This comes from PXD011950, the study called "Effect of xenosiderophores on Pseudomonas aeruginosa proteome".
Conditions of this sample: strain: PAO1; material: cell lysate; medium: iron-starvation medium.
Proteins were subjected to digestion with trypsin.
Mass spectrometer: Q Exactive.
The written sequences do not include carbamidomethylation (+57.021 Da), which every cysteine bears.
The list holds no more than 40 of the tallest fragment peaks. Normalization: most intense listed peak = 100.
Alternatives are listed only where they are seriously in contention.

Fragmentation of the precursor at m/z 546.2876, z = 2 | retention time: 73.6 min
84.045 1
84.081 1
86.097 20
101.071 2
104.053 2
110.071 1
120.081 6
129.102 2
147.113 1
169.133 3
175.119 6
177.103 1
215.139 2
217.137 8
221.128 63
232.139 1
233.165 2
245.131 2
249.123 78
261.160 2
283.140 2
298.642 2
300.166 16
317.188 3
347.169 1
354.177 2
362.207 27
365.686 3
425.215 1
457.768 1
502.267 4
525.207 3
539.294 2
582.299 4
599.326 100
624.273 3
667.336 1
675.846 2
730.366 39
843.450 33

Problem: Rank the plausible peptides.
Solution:
* TFIMPGQAAR	0.99

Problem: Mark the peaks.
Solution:
| m/z | ion |
|---|---|
| 175.12 | y1 |
| 599.33 | y6 |
| 300.17 | y6++ |
| 730.37 | y7 |
| 365.69 | y7++ |
| 843.45 | y8 |
| 249.12 | b2 |
| 362.21 | b3 |
| 582.30 | y6-NH3 |
| 221.13 | a2 |
| 217.14 | internal-IM-CO |
| 233.17 | internal-FI-CO |
| 245.13 | internal-IM |
| 261.16 | internal-FI |
| 283.14 | internal-PGQ |
| 354.18 | internal-PGQA |
| 425.22 | internal-PGQAA |
| 84.05 | immonium Q-NH3 |
| 86.10 | immonium L/I |
| 101.07 | immonium Q |
| 104.05 | immonium M |
| 120.08 | immonium F |

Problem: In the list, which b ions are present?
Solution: b2 and b3.